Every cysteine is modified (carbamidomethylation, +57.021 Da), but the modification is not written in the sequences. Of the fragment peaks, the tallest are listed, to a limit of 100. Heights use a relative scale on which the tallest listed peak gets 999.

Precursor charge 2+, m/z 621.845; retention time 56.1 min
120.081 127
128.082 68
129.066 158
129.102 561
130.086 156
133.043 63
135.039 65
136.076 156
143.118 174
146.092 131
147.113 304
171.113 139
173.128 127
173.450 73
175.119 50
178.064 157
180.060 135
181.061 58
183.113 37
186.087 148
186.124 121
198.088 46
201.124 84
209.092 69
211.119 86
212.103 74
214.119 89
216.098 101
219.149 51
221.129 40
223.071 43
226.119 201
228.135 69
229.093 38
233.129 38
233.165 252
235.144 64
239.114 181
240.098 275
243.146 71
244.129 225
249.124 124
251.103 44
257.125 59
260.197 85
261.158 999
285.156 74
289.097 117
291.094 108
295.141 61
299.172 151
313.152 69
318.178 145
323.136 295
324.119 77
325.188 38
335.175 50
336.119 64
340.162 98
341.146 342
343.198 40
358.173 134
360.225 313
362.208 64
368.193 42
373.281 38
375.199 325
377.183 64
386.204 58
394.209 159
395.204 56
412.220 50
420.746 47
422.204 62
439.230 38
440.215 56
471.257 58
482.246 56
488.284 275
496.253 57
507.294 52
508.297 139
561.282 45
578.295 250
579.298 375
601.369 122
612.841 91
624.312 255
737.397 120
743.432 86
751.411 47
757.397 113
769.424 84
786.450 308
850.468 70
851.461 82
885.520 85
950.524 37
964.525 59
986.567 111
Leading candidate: QQTVGQILNNK (0.99)
Modified residues: none; Calculated mass: 1241.6728 Da; Intensity explained: 46%; Bonds covered: 8 of 10; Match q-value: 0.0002; Protein: Cyclically-permuted mutarotase family protein (HMPREF0397_0509, D5RBC4); Protein positions: 215-225; Neutral mass: 1241.675 Da; Order not fixed by the main ion series: G5-Q6
Peak labels: 129.102 y1-H2O+, 130.086 y1-NH3+, 147.113 y1+, 239.114 b2-H2O+, 240.098 b2-NH3+, 243.146 y2-H2O+, 244.129 y2-NH3+, 257.125 b2+, 261.158 y2+, 285.156 VGQ internal, 299.172 GQI internal, 340.162 b3-H2O+, 341.146 b3-NH3+, 358.173 b3+, 375.199 y3+, 386.204 QTVG internal, 439.230 b4-H2O+, 440.215 b4-NH3+, 471.257 y4-NH3+, 488.284 y4+, 496.253 b5-H2O+, 601.369 y5+, 612.841 prec-H2O++, 624.312 b6-H2O+, 737.397 b7-H2O+, 769.424 y7-NH3+, 786.450 y7+, 851.461 b8-NH3+, 885.520 y8+, 964.525 b9-H2O+, 986.567 y9+

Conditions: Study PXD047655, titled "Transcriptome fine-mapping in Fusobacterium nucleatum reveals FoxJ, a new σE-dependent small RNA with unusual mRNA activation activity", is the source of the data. The origin of the sample is Fusobacterium nucleatum subsp. nucleatum ATCC 23726. Sample details: strain: ATCC 23726; material: cells; genome: NZ_CP028109.1. Digest: trypsin. Acquisition details: instrument Orbitrap Fusion, fragmentation HCD.